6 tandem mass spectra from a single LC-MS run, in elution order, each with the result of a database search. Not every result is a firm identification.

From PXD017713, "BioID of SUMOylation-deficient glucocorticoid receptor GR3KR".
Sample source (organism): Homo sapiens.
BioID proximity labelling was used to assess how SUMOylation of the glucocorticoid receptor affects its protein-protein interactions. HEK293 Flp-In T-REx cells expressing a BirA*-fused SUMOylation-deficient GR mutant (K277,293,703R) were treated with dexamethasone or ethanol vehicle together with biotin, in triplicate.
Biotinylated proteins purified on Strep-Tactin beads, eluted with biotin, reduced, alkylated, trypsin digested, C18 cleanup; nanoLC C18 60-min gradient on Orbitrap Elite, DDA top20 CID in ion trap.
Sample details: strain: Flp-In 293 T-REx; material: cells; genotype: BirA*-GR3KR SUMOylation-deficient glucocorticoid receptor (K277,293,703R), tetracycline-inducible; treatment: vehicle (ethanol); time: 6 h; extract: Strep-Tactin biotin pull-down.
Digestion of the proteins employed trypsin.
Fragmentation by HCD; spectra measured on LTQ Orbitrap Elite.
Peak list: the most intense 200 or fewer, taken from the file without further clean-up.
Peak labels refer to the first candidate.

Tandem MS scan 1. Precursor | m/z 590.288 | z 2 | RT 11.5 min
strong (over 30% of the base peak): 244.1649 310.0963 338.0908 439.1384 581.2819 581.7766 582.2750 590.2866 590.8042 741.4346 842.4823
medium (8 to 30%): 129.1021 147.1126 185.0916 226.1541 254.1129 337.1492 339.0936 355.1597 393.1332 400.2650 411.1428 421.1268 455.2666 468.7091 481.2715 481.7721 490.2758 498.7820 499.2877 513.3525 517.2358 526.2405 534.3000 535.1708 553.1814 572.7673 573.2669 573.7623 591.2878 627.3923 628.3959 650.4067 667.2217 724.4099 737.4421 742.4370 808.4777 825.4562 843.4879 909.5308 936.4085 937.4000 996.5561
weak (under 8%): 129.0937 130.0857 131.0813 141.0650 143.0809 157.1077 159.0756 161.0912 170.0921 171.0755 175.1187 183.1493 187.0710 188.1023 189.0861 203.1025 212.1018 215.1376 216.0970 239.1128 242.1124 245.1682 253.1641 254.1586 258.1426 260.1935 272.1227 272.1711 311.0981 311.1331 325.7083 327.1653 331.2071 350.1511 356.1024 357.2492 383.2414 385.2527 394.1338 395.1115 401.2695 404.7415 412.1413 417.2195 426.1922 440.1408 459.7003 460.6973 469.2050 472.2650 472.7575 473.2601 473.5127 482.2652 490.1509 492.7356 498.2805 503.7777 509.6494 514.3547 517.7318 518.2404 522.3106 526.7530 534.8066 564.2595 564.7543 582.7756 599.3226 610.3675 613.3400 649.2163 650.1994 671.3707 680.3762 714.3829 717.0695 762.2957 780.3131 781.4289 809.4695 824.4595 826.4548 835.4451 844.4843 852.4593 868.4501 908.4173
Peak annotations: precursor^2 590.2866 | precursor-NH3^2 581.7766 | b3 338.0908 | y7 842.4823 | a3 310.0963 | precursor-H2O^2 581.2819 | y6 741.4346 | y2 244.1649 | precursor-NH3^2 13C 582.2750 | b4 439.1384 | y7 13C 843.4879 | y5 627.3923 | y1-H2O 129.1021 | y4 513.3525 | b8 936.4085 | y6 13C 742.4370 | y8-H2O^2 481.2715 | y8^2 490.2758 | y7-NH3 825.4562 | y6-NH3 724.4099 | y3 400.2650 | b9^2 517.2358 | b8^2 468.7091 | y1 147.1126 | y8-H2O^2 13C 481.7721 | b6 667.2217 | a4 411.1428 | y5 13C 628.3959 | b4-H2O 421.1268 | y2-H2O 226.1541 | b5 553.1814 | b5-H2O 535.1708 | b3 13C 339.0936 | a3 13C 311.0981 | y7-NH3 13C 826.4548 | b7 780.3131 | b4 13C 440.1408 | precursor-NH3^2 13C2 582.7756 | b8-H2O^2 459.7003 | b6-H2O 649.2163 | y5-NH3 610.3675 | int TN-CO 188.1023 | a8 908.4173 | y4 13C 514.3547 | int HT 239.1128 | b6-NH3 650.1994 | y2 13C 245.1682 | y1-NH3 130.0857 | y7 13C2 844.4843 | int TN 216.0970 | int NNLR 498.2805 | y3 13C 401.2695 | b7-H2O 762.2957 | int RP 254.1586 | y3-NH3 383.2414
Candidate: C[Pyro-carbamidomethyl]GHTNNLRPK (75%); else another sequence or form (25%)

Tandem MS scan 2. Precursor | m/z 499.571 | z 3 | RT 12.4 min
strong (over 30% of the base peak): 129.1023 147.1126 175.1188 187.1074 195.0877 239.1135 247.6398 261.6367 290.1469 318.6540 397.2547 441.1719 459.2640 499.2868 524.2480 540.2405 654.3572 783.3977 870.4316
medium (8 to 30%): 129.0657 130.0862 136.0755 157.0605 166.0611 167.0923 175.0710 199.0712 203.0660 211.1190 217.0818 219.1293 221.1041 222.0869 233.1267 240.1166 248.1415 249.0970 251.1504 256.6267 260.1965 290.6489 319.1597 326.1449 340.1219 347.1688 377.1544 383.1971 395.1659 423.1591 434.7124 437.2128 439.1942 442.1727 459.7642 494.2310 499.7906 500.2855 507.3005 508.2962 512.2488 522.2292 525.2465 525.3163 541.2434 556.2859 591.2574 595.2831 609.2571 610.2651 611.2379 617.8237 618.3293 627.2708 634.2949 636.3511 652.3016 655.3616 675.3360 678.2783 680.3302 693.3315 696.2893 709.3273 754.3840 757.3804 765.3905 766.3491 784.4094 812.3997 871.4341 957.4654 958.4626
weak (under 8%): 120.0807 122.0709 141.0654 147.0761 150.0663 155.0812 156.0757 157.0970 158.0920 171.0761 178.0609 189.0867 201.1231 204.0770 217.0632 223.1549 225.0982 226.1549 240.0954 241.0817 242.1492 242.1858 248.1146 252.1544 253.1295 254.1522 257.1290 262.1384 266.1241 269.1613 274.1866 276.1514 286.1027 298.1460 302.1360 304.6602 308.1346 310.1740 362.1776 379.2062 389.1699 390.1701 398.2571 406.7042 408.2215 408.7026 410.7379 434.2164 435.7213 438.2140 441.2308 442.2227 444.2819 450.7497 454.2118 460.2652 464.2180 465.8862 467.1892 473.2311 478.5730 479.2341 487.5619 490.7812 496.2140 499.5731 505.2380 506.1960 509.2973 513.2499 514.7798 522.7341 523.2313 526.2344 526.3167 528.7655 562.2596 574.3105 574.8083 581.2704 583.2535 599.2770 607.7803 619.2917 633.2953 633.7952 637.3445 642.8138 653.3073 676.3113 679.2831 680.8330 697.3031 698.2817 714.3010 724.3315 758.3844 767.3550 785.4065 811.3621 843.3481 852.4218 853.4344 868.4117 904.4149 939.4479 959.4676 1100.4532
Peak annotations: b2 239.1135 | b4 441.1719 | b5 540.2405 | y5 654.3572 | y7 870.4316 | y3 397.2547 | y1-H2O 129.1023 | y1 147.1126 | y6 783.3977 | y2 260.1965 | y8 957.4654 | y1-NH3 130.0862 | b6-H2O 609.2571 | int Q[Deamidated]QH 395.1659 | b5-H2O 522.2292 | y6-H2O^2 383.1971 | b7-H2O 696.2893 | y7 13C 871.4341 | a5 512.2488 | b4-H2O 423.1591 | b4 13C 442.1727 | b3 326.1449 | y4 525.3163 | b5 13C 541.2434 | y8 13C 958.4626 | b6 627.2708 | y5 13C 655.3616 | b2-H2O 221.1041 | y4-H2O 507.3005 | b6-H2O 13C 610.2651 | int HSD 340.1219 | y6-H2O 765.3905 | b2 13C 240.1166 | int HSDV 439.1942 | a2 211.1190 | int QHL 379.2062 | y3 13C 398.2571 | b8 843.3481 | y8-H2O 939.4479 | y8 13C2 959.4676 | b10 1100.4532 | y2-H2O 242.1858 | b7 714.3010 | a6 599.2770 | a5 13C 513.2499 | y8^2 479.2341 | b5-H2O 13C 523.2313 | precursor^3 499.5731 | int SDV 302.1360 | y12^3 465.8862 | b3-H2O 308.1346 | y7-H2O 852.4218 | y9^2 528.7655 | y4 13C 526.3167 | y7^2 435.7213
Candidate: THSDVSSEQ[Deamidated]QHLK (99%)
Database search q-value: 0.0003; Source protein: Glucocorticoid receptor (NR3C1, P04150); Residues the ladder does not order: none

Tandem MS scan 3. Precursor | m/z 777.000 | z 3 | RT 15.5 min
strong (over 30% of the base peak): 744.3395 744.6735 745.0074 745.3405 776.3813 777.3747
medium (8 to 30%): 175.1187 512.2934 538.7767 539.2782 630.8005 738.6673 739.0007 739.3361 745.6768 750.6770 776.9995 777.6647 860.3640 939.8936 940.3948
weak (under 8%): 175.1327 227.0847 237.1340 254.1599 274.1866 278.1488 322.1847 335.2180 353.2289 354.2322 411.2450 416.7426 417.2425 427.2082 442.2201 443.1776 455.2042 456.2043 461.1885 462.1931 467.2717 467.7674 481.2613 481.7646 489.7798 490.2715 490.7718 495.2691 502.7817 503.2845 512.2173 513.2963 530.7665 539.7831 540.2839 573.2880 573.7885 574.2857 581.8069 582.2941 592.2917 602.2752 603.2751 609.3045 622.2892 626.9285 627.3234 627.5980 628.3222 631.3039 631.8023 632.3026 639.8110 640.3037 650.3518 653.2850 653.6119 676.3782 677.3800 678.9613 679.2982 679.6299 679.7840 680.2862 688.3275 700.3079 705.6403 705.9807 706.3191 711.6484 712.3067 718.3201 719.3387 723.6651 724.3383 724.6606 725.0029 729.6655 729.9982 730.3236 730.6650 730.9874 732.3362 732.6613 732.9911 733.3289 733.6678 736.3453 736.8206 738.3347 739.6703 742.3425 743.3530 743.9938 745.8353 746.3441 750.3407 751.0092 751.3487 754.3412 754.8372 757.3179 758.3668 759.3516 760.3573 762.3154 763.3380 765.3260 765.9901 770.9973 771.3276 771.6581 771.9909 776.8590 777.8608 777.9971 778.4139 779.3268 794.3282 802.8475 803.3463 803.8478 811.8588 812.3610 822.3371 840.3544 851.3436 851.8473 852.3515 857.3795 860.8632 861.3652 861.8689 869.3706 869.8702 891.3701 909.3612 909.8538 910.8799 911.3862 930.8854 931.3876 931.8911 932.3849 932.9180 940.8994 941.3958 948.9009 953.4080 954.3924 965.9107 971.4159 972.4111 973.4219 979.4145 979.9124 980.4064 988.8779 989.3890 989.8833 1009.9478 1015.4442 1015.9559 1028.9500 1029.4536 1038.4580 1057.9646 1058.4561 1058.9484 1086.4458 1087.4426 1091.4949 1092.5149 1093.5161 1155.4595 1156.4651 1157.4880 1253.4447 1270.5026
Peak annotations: precursor-H3PO4^3 13C 744.6735 | precursor-H3PO4^3 744.3395 | precursor-H3PO4^3 13C2 745.0074 | precursor-H3PO4^3 13C3 745.3405 | precursor^3 776.9995 | b9^2 538.7767 | y4 512.2934 | b11-H3PO4^2 630.8005 | b9^2 13C 539.2782 | y16-H3PO4^2 13C 940.3948 | b15-H3PO4^2 860.3640 | y1 175.1187 | y16-H3PO4^2 939.8936 | b15-H3PO4^2 13C 860.8632 | precursor-NH3^3 771.3276 | b11-H3PO4^2 13C 631.3039 | y8 971.4159 | b3 353.2289 | y5 627.3234 | b10-H3PO4^2 573.2880 | y6 742.3425 | b14-H3PO4^2 13C 803.3463 | precursor-NH3^3 13C 771.6581 | b14-H3PO4^2 802.8475 | b15-H3PO4^2 13C2 861.3652 | y4 13C 513.2963 | y10-H3PO4 1155.4595 | b10-H3PO4^2 13C 573.7885 | y16-H3PO4^2 13C2 940.8994 | b11-H3PO4^2 13C2 631.8023 | precursor-NH3^3 13C2 771.9909 | b9^2 13C2 539.7831 | precursor-H2O^3 770.9973 | y6-H2O 724.3383 | y8 13C 972.4111 | b13^2 794.3282 | y5 13C 628.3222 | b15^2 909.3612 | b10-H3PO4^2 13C2 574.2857 | y9 1086.4458 | b3-H2O 335.2180 | b11^2 679.7840 | b16-H3PO4^2 13C 911.3862 | y10-H3PO4 13C 1156.4651 | b14^2 13C 852.3515 | b6 676.3782 | b18-H3PO4^2 13C 1029.4536 | b14-H3PO4^2 13C2 803.8478 | b16-H3PO4^2 910.8799 | y16-H3PO4^2 13C3 941.3958 | b14^2 851.8473 | b17-H3PO4^2 13C 979.9124 | int HV 237.1340 | y9 13C 1087.4426 | b15-H3PO4^2 13C3 861.8689 | y7 857.3795 | b8^2 481.2613 | b7^2 416.7426 | b18-H3PO4^2 1028.9500 | y3 411.2450 | b7^2 13C 417.2425 | b11^2 13C 680.2862 | b17-H3PO4^2 979.4145 | int PR 254.1599 | b17-H3PO4^2 13C2 980.4064 | y10 1253.4447 | y2 274.1866 | y4-NH3 495.2691 | y8-NH3 954.3924 | y16^2 988.8779 | y8-H2O 953.4080 | b11-H3PO4^2 13C3 632.3026 | b3 13C 354.2322 | b12^2 736.8206 | y8 13C2 973.4219 | y11-H3PO4 1270.5026 | b6 13C 677.3800 | y7-NH3 840.3544 | y15-H3PO4^2 891.3701 | y5-H2O 609.3045 | b8^2 13C 481.7646 | b9^2 13C3 540.2839
Candidate: VPRPPEREDS[Phospho]DNDDDTHVR (99%)
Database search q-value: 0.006; Source protein: Insulin receptor substrate 4 (IRS4, O14654); Residues the ladder does not order: V1-R3, P4-E6

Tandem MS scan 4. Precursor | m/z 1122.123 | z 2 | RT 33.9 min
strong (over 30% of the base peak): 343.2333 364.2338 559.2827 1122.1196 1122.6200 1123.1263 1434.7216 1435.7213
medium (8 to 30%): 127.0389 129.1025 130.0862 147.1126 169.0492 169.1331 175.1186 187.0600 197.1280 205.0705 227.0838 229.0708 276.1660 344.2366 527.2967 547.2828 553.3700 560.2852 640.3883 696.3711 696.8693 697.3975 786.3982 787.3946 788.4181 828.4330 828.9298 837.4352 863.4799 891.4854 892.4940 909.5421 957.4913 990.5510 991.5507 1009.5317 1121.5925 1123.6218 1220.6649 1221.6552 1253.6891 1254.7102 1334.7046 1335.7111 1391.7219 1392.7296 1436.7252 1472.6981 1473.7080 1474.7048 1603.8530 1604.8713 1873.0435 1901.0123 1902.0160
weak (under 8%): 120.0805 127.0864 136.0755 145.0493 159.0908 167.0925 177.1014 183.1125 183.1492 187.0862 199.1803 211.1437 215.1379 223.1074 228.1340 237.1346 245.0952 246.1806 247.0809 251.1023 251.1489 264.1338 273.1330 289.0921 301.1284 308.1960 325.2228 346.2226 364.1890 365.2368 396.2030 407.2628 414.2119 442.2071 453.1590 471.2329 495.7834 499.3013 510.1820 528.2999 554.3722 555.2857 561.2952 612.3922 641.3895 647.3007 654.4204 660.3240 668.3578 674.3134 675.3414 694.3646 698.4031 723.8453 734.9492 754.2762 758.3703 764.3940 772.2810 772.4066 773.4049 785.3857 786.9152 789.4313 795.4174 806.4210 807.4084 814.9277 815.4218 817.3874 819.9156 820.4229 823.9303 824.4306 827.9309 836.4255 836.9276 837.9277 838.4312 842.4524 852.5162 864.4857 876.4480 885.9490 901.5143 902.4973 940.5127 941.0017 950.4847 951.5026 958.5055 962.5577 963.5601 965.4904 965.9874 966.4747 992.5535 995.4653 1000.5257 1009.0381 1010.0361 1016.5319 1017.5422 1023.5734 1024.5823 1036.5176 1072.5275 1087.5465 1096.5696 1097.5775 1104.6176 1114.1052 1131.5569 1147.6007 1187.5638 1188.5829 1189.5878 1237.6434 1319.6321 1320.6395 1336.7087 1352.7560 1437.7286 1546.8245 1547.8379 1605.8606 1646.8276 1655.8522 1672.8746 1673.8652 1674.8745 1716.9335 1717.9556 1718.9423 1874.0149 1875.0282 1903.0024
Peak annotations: y3 343.2333 | precursor^2 13C 1122.6200 | b3 364.2338 | precursor^2 13C2 1123.1263 | precursor^2 1122.1196 | y1 147.1126 | int PV-CO 169.1331 | b4 527.2967 | b8 990.5510 | y3 13C 344.2366 | y5 553.3700 | b7 891.4854 | precursor^2 13C3 1123.6218 | int PV 197.1280 | b10 1220.6649 | y12 1253.6891 | b11 1334.7046 | b14-H2O^2 786.3982 | b8 13C 991.5507 | b17 13C 1902.0160 | y15 1603.8530 | b11 13C 1335.7111 | y1-H2O 129.1025 | b6 697.3975 | b15-NH3^2 837.4352 | b12 1391.7219 | b12^2 696.3711 | b12 13C 1392.7296 | b5 640.3883 | b7 13C 892.4940 | y9 909.5421 | b17 1901.0123 | b12^2 13C 696.8693 | y1-NH3 130.0862 | y2 246.1806 | y13 1352.7560 | b3 13C 365.2368 | a8 962.5577 | y8 852.5162 | y10 1023.5734 | a4 499.3013 | b15-H2O 1672.8746 | int PI 211.1437 | y14 1546.8245 | b15-H2O 13C 1673.8652 | int PI-CO 183.1492 | b4 13C 528.2999 | y17^2 940.5127 | b15-H2O^2 836.9276 | y10 13C 1024.5823 | y3-H2O 325.2228 | y5 13C 554.3722 | b3-H2O 346.2226 | y14 13C 1547.8379 | int HY 301.1284 | b15-H2O 13C2 1674.8745 | int HY-CO 273.1330 | a2 199.1803 | y18-NH3^2 1000.5257 | y18^2 1009.0381 | b14^2 795.4174 | y16 1716.9335 | int LHY 414.2119 | b8 13C2 992.5535 | a8 13C 963.5601 | y6 654.4204 | b5 13C 641.3895 | b11 13C2 1336.7087 | b6 13C 698.4031 | int HYLG 471.2329 | int PIPV 407.2628 | b16-NH3^2 885.9490 | Y immonium 136.0755 | int PIP 308.1960 | int LH 251.1489
Candidate: LLHYLGH[Carbamidomethyl]VMVNGPTTPIPVK (90%)
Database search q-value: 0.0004; Source protein: Pyruvate carboxylase, mitochondrial (PC, P11498); Residues the ladder does not order: M9-V10, P13-T14, P16-I17

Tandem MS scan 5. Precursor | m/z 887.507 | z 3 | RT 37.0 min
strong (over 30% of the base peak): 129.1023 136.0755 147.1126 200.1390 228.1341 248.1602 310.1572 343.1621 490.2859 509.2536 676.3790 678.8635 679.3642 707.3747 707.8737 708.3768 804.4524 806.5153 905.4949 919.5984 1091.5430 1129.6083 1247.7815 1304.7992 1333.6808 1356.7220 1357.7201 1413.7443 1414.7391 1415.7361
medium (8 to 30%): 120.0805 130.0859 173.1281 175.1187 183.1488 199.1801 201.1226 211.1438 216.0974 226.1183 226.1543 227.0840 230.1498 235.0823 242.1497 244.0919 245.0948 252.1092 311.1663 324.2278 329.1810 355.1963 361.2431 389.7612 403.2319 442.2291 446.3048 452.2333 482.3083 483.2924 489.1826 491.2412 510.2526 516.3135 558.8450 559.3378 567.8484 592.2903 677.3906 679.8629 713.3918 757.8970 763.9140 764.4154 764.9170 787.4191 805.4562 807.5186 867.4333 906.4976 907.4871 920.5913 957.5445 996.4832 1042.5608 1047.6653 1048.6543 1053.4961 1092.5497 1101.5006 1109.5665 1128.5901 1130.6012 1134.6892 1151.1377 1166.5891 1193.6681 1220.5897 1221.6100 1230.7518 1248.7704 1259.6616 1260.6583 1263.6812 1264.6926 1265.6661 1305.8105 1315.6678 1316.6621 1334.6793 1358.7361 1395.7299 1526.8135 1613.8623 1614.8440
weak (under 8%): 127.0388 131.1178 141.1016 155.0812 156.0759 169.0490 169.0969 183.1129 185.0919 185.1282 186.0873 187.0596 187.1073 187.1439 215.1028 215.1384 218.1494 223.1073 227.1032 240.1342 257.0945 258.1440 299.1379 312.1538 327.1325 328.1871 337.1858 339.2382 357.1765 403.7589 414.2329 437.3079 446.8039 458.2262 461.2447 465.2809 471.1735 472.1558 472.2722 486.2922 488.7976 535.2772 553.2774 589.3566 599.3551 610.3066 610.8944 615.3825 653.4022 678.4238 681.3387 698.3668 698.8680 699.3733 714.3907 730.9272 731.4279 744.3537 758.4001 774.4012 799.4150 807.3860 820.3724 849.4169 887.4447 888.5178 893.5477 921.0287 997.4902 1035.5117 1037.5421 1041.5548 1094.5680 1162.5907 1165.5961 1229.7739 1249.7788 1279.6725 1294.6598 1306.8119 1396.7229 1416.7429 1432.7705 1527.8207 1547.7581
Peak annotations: y11^2 707.3747 | y10^2 678.8635 | y11 1413.7443 | y11^2 13C 707.8737 | y10^2 13C 679.3642 | y11 13C 1414.7391 | y8 905.4949 | y2 248.1602 | y10 1356.7220 | y1-H2O 129.1023 | y10 13C 1357.7201 | y11^2 13C2 708.3768 | b7 806.5153 | b11 1247.7815 | y11 13C2 1415.7361 | b12 1304.7992 | b8 919.5984 | y4 490.2859 | y1 147.1126 | y7 804.4524 | y6 676.3790 | int GPK[Biotin] 509.2536 | y8 13C 906.4976 | y10^2 13C2 679.8629 | b4^2 242.1497 | y3 361.2431 | b3 355.1963 | b9 1047.6653 | b4 483.2924 | int LQS 329.1810 | int PL 211.1438 | b12 13C 1305.8105 | b10^2 567.8484 | int SL-CO 173.1281 | y13 1613.8623 | int SL 201.1226 | int PLI 324.2278 | b10-NH3^2 559.3378 | int PK[Biotin] 452.2333 | int GPK[Biotin] 13C 510.2526 | y1-NH3 130.0859 | b11-NH3 1230.7518 | y11-H2O 1395.7299 | b10-H2O^2 558.8450 | y9 1259.6616 | b2 226.1543 | y7-NH3 787.4191 | y2-H2O 230.1498 | y12^2 13C2 764.9170 | b7 13C 807.5186 | y12^2 763.9140 | b10 1134.6892 | y12 1526.8135 | int PL-CO 183.1488 | y12^2 13C 764.4154 | int QS 216.0974 | y7 13C 805.4562 | y9 13C 1260.6583 | b3-H2O 337.1858 | int EK-H2O 240.1342 | y12 13C 1527.8207 | b11-H2O^2 615.3825 | int GPK[Biotin]T 610.3066 | int SV 187.1073 | int IT-CO 187.1439 | y11-H2O 13C 1396.7229 | y11-H2O^2 698.3668 | int IT 215.1384 | b3-H2O^2 169.0969 | b12 13C2 1306.8119 | int PEKPLI 678.4238 | y11-H2O^2 13C 698.8680 | int GP 155.0812 | y5 589.3566 | int PE 227.1032 | int PK[Biotin]TQ 681.3387 | y11 13C3 1416.7429 | b11-H2O 1229.7739 | int PK[Biotin]T 553.2774 | int SL-H2O 183.1129 | y4-H2O 472.2722 | int EK 258.1440 | b7^2 403.7589 | y11-H2O^2 13C2 699.3733 | b4-H2O 465.2809 | int KPL 339.2382
Candidate: KPEKPLILQSLGPK[Biotin]TQSVEITK (90%)
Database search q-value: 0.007; Source protein: CD2-associated protein (CD2AP, Q9Y5K6); Residues the ladder does not order: K1-P2, P5-I7

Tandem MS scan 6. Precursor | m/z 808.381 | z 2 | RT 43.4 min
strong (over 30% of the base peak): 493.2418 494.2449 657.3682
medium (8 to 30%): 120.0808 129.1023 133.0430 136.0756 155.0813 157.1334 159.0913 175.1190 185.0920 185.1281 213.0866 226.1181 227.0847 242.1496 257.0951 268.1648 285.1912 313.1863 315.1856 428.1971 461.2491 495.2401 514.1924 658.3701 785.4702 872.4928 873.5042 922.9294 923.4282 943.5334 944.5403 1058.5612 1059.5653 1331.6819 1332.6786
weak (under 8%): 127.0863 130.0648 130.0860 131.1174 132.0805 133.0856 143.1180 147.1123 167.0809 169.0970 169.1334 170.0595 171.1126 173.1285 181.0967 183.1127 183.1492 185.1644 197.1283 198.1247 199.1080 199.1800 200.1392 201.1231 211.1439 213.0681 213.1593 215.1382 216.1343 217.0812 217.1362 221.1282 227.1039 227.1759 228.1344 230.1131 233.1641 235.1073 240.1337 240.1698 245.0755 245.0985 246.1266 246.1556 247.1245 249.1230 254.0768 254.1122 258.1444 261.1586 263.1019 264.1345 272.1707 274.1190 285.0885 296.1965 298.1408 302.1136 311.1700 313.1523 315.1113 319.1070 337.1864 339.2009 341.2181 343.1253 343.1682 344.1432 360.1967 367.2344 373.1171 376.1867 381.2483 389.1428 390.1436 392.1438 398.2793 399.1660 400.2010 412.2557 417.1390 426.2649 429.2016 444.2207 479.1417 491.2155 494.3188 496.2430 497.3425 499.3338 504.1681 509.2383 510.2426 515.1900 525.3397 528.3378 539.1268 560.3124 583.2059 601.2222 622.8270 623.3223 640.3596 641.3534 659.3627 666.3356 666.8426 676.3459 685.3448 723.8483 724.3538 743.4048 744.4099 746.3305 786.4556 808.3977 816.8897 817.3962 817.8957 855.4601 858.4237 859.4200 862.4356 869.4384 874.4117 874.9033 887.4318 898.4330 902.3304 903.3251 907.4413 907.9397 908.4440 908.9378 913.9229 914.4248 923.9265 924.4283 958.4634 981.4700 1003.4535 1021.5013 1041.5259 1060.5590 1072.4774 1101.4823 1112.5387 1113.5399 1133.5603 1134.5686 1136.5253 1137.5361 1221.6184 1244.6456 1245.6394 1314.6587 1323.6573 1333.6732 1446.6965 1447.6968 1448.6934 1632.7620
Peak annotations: b3 242.1496 | C(cam) immonium 133.0430 | y2-H2O 213.0866 | b4 313.1863 | b2 185.1281 | a2 157.1334 | a4 285.1912 | b7 640.3596 | y3-H2O 373.1171 | b12 1112.5387 | b10 958.4634 | b6 525.3397 | b9 887.4318 | b12 13C 1113.5399 | a6 497.3425
Candidate: ALGALVDSC[Carbamidomethyl]APGLC[Carbamidomethyl]PD (80%); else another sequence or form (20%)